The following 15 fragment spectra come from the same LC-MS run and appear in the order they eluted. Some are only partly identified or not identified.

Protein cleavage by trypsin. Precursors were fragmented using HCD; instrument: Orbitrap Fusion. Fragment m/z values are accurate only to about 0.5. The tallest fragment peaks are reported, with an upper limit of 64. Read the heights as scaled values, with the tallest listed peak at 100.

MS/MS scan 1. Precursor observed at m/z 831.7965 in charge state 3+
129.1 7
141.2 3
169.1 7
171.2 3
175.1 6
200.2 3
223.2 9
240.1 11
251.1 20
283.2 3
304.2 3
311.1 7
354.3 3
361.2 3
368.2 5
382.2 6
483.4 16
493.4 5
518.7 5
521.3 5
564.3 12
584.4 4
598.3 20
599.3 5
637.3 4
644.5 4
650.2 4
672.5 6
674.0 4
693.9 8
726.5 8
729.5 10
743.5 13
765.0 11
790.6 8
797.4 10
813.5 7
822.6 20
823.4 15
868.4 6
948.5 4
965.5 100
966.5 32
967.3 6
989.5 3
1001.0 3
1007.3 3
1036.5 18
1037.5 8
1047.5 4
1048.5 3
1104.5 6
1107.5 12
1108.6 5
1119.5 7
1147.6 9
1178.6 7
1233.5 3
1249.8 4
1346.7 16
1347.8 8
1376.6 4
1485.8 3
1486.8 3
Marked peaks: 175.1 y1, 223.2 a2, 251.1 b2, 304.2 b3-18, 483.4 y10^2, 493.4 b4, 518.7 y11^2, 564.3 b5, 598.3 y6, 599.3 y6 iso1, 674.0 y15^2, 693.9 b14^2, 726.5 y7, 729.5 b15^2, 765.0 b16^2, 797.4 y8, 813.5 b17^2, 868.4 y9, 965.5 y10, 966.5 y10 iso1, 989.5 b9, 1001.0 y22^2, 1036.5 y11, 1037.5 y11 iso1, 1107.5 y12, 1108.6 y12 iso1, 1147.6 b11, 1249.8 y14, 1346.7 y15, 1347.8 y15 iso1, 1486.8 y17-18
Shortlist:
1. HLAK(carb)APAKESAPAAAAPAAQPALAAR (0.80)
2. HLAKAPAK(carb)ESAPAAAAPAAQPALAAR (0.10)
The peaks do not settle the modification site.

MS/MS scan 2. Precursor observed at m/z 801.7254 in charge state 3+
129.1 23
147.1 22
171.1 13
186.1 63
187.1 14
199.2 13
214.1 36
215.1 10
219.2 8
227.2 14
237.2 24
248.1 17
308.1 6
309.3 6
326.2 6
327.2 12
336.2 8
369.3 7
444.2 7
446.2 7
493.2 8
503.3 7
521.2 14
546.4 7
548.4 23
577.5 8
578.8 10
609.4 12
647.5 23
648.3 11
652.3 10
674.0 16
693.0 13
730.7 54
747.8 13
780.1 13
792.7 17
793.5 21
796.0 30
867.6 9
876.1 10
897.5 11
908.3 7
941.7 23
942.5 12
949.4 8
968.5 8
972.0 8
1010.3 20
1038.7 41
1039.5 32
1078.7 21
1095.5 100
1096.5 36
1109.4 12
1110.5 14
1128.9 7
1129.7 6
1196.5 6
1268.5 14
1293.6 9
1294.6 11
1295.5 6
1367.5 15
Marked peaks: 129.1 y1-18, 147.1 y1, 186.1 a2, 214.1 b2, 248.1 y2, 327.2 b3, 503.3 b5-18, 521.2 b5, 546.4 b11-18^2, 548.4 y9^2, 647.5 y11^2, 652.3 b6, 730.7 y20^3, 747.8 y14^2, 876.1 y16^2, 908.3 b8, 941.7 y17^2, 1010.3 y18^2, 1038.7 y19^2, 1095.5 y9, 1096.5 y9 iso1, 1109.4 b11, 1196.5 y10, 1293.6 y11
Shortlist:
1. NVLGHMQQGGSPTPFDRNFATK at M+1 (0.60)
2. NVLGHMQQGGSPTPFDRN(deam)FATK (0.15)
3. NVLGHMQQ(deam)GGSPTPFDRNFATK (0.10)
4. other (0.15)
Species: Mus musculus

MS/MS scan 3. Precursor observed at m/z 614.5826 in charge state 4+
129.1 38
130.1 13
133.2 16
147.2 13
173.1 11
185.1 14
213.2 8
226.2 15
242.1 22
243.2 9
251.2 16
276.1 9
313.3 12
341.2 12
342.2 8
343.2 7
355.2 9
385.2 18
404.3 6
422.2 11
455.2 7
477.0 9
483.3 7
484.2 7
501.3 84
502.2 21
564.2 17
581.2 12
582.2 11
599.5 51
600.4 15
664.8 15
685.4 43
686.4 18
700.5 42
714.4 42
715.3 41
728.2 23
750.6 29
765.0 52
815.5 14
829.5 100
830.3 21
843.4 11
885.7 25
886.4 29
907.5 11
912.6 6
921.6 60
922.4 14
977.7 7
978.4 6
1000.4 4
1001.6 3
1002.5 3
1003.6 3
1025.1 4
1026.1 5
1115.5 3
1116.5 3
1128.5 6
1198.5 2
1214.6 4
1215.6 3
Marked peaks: 129.1 y1-18, 147.2 y1, 242.1 y2-18, 341.2 b3-17, 422.2 y7^2, 484.2 y4-18, 581.2 b5-18, 599.5 b5, 600.4 b5 iso1, 700.5 y19^3, 714.4 y6, 843.4 y7, 885.7 y16^2, 977.7 b18^2
Shortlist:
1. IN(deam)ELKSVQNDSQALAEVLNQLK (0.25)
2. INELKSVQNDSQ(deam)ALAEVLNQLK (0.25)
3. INELKSVQN(deam)DSQALAEVLNQLK (0.15)
4. other (0.35)
The peaks do not settle the modification site.

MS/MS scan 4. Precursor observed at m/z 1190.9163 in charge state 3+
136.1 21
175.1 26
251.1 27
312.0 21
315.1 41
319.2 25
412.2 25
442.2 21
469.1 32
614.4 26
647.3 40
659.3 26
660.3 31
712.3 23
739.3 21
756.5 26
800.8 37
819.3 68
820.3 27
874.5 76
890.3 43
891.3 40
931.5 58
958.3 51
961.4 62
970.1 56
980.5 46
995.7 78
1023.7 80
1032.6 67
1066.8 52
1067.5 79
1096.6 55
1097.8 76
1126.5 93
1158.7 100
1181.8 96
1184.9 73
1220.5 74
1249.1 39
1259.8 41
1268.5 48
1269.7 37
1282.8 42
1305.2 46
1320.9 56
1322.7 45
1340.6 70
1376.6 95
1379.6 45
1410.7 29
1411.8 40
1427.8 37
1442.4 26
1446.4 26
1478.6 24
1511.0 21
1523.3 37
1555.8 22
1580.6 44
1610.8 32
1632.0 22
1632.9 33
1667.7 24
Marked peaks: 175.1 y1, 319.2 y3, 660.3 y15^2, 756.5 b14^2, 819.3 y9, 820.3 y9 iso1, 874.5 b16^2, 890.3 y10, 961.4 y11, 980.5 y21^2, 995.7 b18^2, 1032.6 y12, 1126.5 b21^2, 1184.9 precursor-18^3, 1220.5 y14, 1269.7 b24^2, 1305.2 b25^2, 1340.6 b26^2, 1376.6 b27^2, 1580.6 y18, 1610.8 b15
Shortlist:
1. EIIDSRGNPTVEAEVHLEGGFVGMAAAPSGASTGSR at M+1 (0.90)
Bonds covered: 12 of 35
Residues whose order the peaks leave open: E1-E14, L17-E18, G19-F21, G23-M24, P28-T33, G34-S35

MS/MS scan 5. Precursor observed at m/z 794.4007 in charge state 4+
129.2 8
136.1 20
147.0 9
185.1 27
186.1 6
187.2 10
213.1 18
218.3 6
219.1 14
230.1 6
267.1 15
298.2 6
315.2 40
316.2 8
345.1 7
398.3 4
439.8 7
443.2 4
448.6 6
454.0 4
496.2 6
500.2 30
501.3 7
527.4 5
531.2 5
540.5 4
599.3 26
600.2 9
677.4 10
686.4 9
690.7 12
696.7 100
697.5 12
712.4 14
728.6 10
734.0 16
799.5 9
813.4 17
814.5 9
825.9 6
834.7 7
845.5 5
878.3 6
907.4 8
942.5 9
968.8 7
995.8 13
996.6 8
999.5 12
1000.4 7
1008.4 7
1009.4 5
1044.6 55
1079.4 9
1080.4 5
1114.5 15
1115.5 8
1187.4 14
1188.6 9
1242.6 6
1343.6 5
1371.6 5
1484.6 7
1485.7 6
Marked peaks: 136.1 immonium Y, 147.0 y1, 185.1 a2, 213.1 b2, 298.2 y3-17, 315.2 y3, 443.2 y4, 500.2 y5, 501.3 y5 iso1, 599.3 y6, 600.2 y6 iso1, 677.4 b13-18^2, 686.4 b13^2, 712.4 y7, 734.0 b14-18^2, 799.5 b15^2, 813.4 y8, 814.5 y8 iso1, 825.9 b16-18^2, 942.5 y9, 999.5 y10, 1000.4 y10 iso1, 1044.6 y20^2, 1079.4 b20-18^2, 1114.5 y11, 1115.5 y11 iso1, 1187.4 b11, 1188.6 b11 iso1, 1242.6 y12, 1371.6 b13, 1484.6 b14, 1485.7 b14 iso1
Shortlist:
1. VLEN(deam)AEGDRTTPSIIAYTQDGETLVGQPAK (0.75)
2. VLENAEGDR(cit)TTPSIIAYTQDGETLVGQPAK (0.05)
3. other (0.20)
The peaks do not settle the modification site.

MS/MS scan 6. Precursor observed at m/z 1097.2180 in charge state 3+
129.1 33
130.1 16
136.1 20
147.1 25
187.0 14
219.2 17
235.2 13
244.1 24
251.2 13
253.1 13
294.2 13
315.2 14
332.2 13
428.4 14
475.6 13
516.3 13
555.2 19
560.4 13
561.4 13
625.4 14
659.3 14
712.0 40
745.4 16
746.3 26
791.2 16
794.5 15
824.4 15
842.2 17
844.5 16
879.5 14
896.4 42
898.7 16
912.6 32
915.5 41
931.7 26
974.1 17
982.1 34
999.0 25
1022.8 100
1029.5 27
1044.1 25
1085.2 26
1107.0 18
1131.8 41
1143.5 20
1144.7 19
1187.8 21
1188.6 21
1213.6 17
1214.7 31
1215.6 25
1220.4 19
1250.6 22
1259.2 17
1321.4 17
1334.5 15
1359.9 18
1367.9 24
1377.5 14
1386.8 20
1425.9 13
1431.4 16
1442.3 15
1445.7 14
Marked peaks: 129.1 y1-18, 136.1 immonium Y, 147.1 y1, 187.0 b2, 244.1 b3, 294.2 y6^2, 516.3 y5, 745.4 y8, 844.5 y9, 915.5 y10, 1143.5 y12 or a11, 1187.8 b23^2, 1214.7 y13, 1215.6 y13 iso1
Shortlist:
1. DAGYTAVISHRSGETEDATIADLAVGTAAGQIK at M+1 (0.35)
2. DAGYTAVISHR(cit)SGETEDATIADLAVGTAAGQIK (0.25)
3. other (0.40)
Deamidation and a 13C precursor both add about 1 Da.

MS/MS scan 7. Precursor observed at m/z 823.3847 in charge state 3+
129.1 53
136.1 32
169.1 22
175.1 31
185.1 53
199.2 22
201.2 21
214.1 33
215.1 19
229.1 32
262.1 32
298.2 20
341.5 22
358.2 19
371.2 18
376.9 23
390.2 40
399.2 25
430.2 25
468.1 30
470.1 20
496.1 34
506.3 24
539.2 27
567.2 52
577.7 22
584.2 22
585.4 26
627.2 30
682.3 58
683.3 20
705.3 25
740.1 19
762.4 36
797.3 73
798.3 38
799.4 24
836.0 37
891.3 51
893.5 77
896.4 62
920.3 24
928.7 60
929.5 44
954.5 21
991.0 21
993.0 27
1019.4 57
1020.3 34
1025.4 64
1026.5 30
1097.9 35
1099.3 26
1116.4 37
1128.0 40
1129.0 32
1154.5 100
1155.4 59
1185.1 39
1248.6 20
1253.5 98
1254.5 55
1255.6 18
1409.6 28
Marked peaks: 136.1 immonium Y, 175.1 y1, 214.1 b2, 262.1 y2, 390.2 y3, 399.2 y6^2, 577.7 y9^2, 584.2 a6, 627.2 y10^2, 682.3 y5, 705.3 y12^2, 762.4 y13^2, 797.3 y6, 836.0 y14^2, 893.5 y15^2, 896.4 y7, 928.7 y16^2, 1025.4 y8, 1026.5 y8 iso1, 1116.4 b11, 1128.0 y20^2, 1154.5 y9, 1155.4 y9 iso1, 1185.1 y21^2, 1253.5 y10, 1254.5 y10 iso1, 1409.6 y12
Shortlist:
1. VND(-h2o)GPFADFNGVVEEVDYEKSR (0.75)
2. VNDGPFAD(-h2o)FNGVVEEVDYEKSR (0.05)
3. other (0.20)
The peaks do not settle the modification site.

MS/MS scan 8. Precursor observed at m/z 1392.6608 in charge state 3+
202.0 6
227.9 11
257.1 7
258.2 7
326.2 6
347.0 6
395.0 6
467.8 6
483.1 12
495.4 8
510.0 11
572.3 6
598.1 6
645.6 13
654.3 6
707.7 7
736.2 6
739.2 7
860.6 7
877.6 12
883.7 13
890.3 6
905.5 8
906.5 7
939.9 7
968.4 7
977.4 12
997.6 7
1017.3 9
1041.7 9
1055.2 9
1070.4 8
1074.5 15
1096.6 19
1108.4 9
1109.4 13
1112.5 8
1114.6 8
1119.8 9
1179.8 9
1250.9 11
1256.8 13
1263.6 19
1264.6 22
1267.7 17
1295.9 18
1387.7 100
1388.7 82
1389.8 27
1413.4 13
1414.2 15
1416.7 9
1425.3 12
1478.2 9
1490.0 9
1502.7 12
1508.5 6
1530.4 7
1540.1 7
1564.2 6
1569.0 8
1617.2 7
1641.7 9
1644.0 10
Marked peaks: 258.2 b3, 572.3 b7, 977.4 y9, 1074.5 y10, 1108.4 b12, 1414.2 y25^2, 1478.2 y27^2
Shortlist:
1. VASGEAGGITQHIGAYHVETDNGM(ox)ITFLDTPGHAAFTSMR (0.35)
2. other (0.65)

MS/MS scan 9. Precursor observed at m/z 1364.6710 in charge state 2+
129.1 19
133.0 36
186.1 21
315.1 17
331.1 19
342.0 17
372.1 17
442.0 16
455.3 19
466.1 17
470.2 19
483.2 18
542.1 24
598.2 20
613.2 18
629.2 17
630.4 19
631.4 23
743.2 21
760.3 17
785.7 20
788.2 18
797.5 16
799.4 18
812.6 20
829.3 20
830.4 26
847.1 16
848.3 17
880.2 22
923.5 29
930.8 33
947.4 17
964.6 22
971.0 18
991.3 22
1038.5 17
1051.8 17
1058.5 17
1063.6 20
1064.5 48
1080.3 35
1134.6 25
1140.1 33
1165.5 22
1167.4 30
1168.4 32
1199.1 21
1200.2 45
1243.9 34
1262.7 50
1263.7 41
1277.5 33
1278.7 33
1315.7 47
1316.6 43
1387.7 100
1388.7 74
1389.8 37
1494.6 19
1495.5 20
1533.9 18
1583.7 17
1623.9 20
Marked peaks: 129.1 y1-18, 186.1 a2, 455.3 a5, 466.1 b5-17, 483.2 b5, 613.2 b6-17, 630.4 b6, 631.4 y5, 760.3 y6, 797.5 y13^2, 799.4 b8-17, 923.5 y7, 1038.5 y8, 1134.6 b11, 1200.2 y21^2, 1494.6 y12, 1495.5 y12 iso1
Shortlist:
1. VNDGPFADFNGVVEEVDYEKSRLK at M+1 (0.90)
Bonds covered: 9 of 23
Residues whose order the peaks leave open: V1-D3, G4-P5, A7-G11, V13-V16, K20-K24

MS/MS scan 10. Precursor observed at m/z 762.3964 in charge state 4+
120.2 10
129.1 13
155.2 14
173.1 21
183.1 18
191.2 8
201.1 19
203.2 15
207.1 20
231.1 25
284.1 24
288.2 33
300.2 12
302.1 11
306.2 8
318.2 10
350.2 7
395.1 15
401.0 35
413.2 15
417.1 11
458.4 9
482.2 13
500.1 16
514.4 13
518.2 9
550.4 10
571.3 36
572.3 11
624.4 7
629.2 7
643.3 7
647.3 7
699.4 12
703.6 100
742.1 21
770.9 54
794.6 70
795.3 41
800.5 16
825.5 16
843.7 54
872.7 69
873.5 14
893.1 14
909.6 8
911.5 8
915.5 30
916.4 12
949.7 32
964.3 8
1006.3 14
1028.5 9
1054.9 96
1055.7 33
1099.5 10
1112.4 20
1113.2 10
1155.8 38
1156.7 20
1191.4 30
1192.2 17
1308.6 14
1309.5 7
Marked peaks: 120.2 immonium F, 173.1 a2, 183.1 b2-18, 201.1 b2, 284.1 b3-18, 288.2 y2, 302.1 b3, 350.2 y6^2, 401.0 y7^2, 413.2 b4-18, 417.1 y3, 458.4 y8^2, 500.1 b5-18, 514.4 y4, 518.2 b5, 550.4 y10^2, 571.3 y5, 572.3 y5 iso1, 647.3 b6-18, 699.4 y6, 703.6 y19^3, 742.1 y20^3, 770.9 y21^3, 794.6 y22^3, 800.5 y7, 843.7 y23^3, 872.7 y24^3, 893.1 y16^2, 915.5 y8, 916.4 y8 iso1, 949.7 y17^2, 1006.3 y18^2, 1028.5 y9, 1054.9 y19^2, 1099.5 y10, 1112.4 y20^2, 1155.8 y21^2, 1191.4 y22^2, 1308.6 y24^2
Shortlist:
1. EATESFASDPILYRPVAVALDTKGPEIR at M+1 (0.75)
2. other (0.25)

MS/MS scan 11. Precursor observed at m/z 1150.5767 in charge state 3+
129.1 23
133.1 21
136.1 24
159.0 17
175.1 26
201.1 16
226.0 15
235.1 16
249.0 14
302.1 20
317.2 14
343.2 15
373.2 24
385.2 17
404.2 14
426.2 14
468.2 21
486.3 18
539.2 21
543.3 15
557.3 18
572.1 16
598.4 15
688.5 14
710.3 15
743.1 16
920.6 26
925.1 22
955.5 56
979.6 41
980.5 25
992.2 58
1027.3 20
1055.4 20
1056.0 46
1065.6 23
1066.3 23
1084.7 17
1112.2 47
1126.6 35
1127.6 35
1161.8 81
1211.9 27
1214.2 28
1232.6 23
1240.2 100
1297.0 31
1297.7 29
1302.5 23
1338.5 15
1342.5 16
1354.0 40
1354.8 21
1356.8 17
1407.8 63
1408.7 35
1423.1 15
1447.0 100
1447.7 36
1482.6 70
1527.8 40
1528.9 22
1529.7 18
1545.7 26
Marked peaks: 136.1 immonium Y, 159.0 y3^2, 175.1 y1, 302.1 b3, 317.2 y3, 373.2 b4, 468.2 b5-18, 486.3 b5, 539.2 b6-18, 543.3 y5-17, 557.3 b6, 743.1 b8, 1056.0 y19^2, 1112.2 y20^2, 1161.8 y21^2, 1211.9 y22^2, 1240.2 y23^2, 1297.7 y24^2, 1302.5 b25^2, 1354.0 y25^2, 1447.0 y27^2, 1482.6 y28^2
Shortlist:
1. ATEALAGELDGVVITVPAYFDDAQ(deam)RQGTKDAAR (0.40)
2. ATEALAGELDGVVITVPAYFDDAQRQ(deam)GTKDAAR (0.30)
3. other (0.30)
The peaks do not settle the modification site.

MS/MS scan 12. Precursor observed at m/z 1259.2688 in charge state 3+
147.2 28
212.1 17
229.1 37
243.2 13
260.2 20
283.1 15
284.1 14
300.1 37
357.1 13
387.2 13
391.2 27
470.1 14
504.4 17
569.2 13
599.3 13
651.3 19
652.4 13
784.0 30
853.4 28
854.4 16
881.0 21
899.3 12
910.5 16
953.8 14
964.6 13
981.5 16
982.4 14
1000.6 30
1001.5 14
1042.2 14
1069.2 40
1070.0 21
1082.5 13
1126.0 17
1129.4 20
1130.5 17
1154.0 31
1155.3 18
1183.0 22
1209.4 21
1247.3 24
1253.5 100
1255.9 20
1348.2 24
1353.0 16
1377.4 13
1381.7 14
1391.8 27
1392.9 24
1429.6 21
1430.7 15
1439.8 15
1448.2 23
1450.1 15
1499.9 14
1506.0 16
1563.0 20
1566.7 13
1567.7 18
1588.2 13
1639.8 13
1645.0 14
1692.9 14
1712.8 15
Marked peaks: 147.2 y1, 212.1 b2-17, 229.1 b2, 243.2 y2-17, 260.2 y2, 283.1 b3-17, 300.1 b3, 387.2 b4, 391.2 y3, 470.1 b5-18, 504.4 y4, 651.3 y5, 784.0 y13^2, 899.3 y24^3 or b25^3, 953.8 b18^2, 981.5 y8, 1069.2 y19^2, 1129.4 b31^3, 1183.0 y21^2, 1209.4 y10, 1253.5 precursor-18^3, 1255.9 b23^2, 1348.2 y24^2, 1391.8 y25^2, 1429.6 y12, 1430.7 y12 iso1, 1448.2 y26^2, 1506.0 y27^2 or b28^2, 1563.0 b29^2, 1566.7 y13, 1645.0 y29^2
Shortlist:
1. NNASTDYDLSDKSIN(deam)PLGGFVHYGEVTNDFIMLK (0.85)
2. other (0.15)
Mass error: +3.2 ppm
Bonds covered: 20 of 33
Residues whose order the peaks leave open: D6-D8, D11-S13, I14-N15, P16-G18, G19-V21, E25-V26, T27-D29

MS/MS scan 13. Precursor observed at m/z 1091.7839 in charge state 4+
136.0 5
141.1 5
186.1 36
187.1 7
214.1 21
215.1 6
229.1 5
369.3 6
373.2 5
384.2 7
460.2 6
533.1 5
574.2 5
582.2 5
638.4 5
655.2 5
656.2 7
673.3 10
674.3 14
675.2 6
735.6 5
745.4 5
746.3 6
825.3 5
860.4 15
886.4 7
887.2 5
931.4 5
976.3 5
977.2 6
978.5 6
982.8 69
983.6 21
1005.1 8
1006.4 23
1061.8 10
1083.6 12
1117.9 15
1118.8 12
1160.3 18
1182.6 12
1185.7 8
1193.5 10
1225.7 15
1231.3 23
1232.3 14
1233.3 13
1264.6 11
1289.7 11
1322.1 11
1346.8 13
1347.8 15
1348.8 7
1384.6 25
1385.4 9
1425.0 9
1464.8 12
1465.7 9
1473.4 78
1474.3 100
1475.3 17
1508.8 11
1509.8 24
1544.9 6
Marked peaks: 136.0 immonium Y, 186.1 a2, 214.1 b2, 373.2 y6^2, 384.2 b4-18, 574.2 b6, 655.2 b7-18, 673.3 b7, 674.3 y5, 675.2 y5 iso1, 745.4 y6, 825.3 y13^2, 886.4 b9, 887.2 b9 iso1, 931.4 y23^3, 982.8 y25^3, 1005.1 y16^2, 1006.4 y26^3, 1231.3 y32^3, 1346.8 y22^2, 1347.8 b13, 1425.0 y24^2, 1473.4 y25^2, 1508.8 y26^2
Shortlist:
1. NVSTGDVNVEM(ox)NAAPGVDLTQLLNNMRSQYEQLAEQNRK at M+1 (0.65)
2. NVSTGDVNVEM(ox)NAAPGVDLTQ(deam)LLNNMRSQYEQLAEQNRK (0.05)
3. NVSTGDVNVEM(ox)NAAPGVDLTQLLN(deam)NMRSQYEQLAEQNRK (0.05)
4. other (0.25)

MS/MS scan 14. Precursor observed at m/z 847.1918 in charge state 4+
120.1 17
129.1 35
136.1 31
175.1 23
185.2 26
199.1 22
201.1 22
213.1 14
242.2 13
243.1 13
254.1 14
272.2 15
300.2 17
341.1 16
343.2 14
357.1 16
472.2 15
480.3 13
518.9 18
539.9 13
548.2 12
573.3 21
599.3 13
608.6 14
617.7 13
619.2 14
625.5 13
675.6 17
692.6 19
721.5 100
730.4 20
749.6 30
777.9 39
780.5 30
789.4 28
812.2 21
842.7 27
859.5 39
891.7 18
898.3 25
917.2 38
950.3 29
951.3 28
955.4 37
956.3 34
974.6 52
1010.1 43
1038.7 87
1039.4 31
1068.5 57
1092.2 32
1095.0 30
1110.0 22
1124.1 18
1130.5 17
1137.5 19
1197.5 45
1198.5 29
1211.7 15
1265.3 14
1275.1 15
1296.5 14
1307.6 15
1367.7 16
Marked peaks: none made
Shortlist: no peptide assigned

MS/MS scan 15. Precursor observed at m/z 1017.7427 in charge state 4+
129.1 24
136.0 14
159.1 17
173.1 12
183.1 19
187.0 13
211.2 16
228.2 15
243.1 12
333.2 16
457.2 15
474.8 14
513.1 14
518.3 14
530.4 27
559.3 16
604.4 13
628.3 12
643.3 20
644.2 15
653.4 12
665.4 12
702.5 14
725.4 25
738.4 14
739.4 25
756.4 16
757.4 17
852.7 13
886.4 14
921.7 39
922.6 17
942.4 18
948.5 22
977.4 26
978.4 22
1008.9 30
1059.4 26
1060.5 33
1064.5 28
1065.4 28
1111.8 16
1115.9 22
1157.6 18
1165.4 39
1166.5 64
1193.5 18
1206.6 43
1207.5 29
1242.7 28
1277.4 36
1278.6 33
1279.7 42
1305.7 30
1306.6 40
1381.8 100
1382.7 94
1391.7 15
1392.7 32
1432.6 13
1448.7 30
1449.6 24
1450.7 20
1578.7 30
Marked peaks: 129.1 y1-18, 136.0 immonium Y, 159.1 immonium W, 333.2 y2, 474.8 y7^2, 518.3 y4, 530.4 b10^2, 559.3 b5-17, 653.4 b12^2, 665.4 y5, 725.4 y12^2, 921.7 y24^3, 948.5 y7, 1008.9 b19^2, 1059.4 b10, 1060.5 y28^3, 1111.8 y19^2, 1206.6 b11, 1207.5 b11 iso1, 1277.4 y22^2, 1305.7 b12, 1381.8 y24^2, 1432.6 y12-17, 1578.7 y13
Shortlist:
1. KIGYNPDTVAFVPISGWNGDNMLEPSAN(deam)MPWFKGWK (0.45)
2. KIGYNPDTVAFVPISGWN(deam)GDNMLEPSANMPWFKGWK (0.15)
3. other (0.40)
The peaks do not settle the modification site.